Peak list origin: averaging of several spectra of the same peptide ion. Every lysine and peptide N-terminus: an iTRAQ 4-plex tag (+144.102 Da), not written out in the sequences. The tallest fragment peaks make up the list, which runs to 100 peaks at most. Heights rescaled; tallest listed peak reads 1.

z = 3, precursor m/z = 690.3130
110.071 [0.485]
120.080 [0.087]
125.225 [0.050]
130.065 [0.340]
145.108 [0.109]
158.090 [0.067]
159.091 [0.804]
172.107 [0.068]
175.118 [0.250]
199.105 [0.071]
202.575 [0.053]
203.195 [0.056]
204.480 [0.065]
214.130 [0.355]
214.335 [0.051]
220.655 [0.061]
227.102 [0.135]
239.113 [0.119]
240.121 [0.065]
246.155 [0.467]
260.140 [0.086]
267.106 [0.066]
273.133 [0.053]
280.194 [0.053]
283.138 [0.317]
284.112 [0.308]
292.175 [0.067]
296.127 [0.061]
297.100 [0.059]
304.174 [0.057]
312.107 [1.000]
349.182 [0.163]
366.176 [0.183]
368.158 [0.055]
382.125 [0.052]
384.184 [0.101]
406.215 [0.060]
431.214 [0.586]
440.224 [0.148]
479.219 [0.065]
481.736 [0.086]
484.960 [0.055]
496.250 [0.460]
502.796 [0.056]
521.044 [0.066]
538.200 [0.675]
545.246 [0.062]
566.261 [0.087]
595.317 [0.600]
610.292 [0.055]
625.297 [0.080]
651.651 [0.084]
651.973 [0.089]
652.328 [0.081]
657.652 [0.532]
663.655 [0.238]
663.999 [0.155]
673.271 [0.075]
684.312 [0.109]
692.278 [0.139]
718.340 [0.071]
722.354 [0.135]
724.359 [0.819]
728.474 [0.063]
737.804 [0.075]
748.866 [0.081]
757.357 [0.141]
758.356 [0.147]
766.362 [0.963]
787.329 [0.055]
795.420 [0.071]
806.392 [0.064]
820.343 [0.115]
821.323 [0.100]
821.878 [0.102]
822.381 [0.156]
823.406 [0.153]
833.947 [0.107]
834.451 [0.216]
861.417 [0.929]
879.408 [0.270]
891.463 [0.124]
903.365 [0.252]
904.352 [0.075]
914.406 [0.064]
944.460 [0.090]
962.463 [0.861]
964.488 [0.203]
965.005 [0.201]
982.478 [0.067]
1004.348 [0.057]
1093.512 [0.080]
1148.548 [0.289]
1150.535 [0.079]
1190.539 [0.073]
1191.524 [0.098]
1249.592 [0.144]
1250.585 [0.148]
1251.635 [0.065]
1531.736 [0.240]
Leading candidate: S[Phospho]PEPGQTWTHEVFSSR (prob. 0.99)
Molecular formula: C85[13C]3H130N24[15N]O31P | Calculated mass: 2067.9173 Da | Matched intensity: 73% | Backbone bonds with an ion: 12 of 15 | Stretches of unproven order: P2-E3, P4-G5
Peak identities:
110.071: immonium H
120.080: immonium F
145.108: cleaved tag
158.090: y1-NH3
159.091: immonium W
175.118: y1
199.105: int PE-CO
227.102: int PE
239.113: int TH
267.106: int HE
283.138: int PGQ
284.112: a1
312.107: b1
349.182: y3
366.176: int HEV
368.158: int THE
384.184: int PGQT
431.214: y7++
440.224: b3-H3PO4
479.219: y4-NH3
481.736: y8++
496.250: y4
538.200: b3
566.261: y9-NH3++
595.317: y5
625.297: y10++
657.652: precursor-H3PO4+++
684.312: precursor-H2O+++
692.278: b5
722.354: b6-H3PO4
724.359: y6
737.804: b11++
757.357: y13-H2O++
766.362: y13++
787.329: b12++
820.343: b6
821.878: y14-H2O++
822.381: y14-NH3++
823.406: b7-H3PO4
861.417: y7
879.408: y15++
903.365: b7-H2O
904.352: b7-NH3
944.460: y8-H2O
962.463: y8
1148.548: y9
1249.592: y10
1250.585: y10 13C
1531.736: y13

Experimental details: Sampled organism(s): Mus musculus. Tandem mass spectra were obtained by HCD.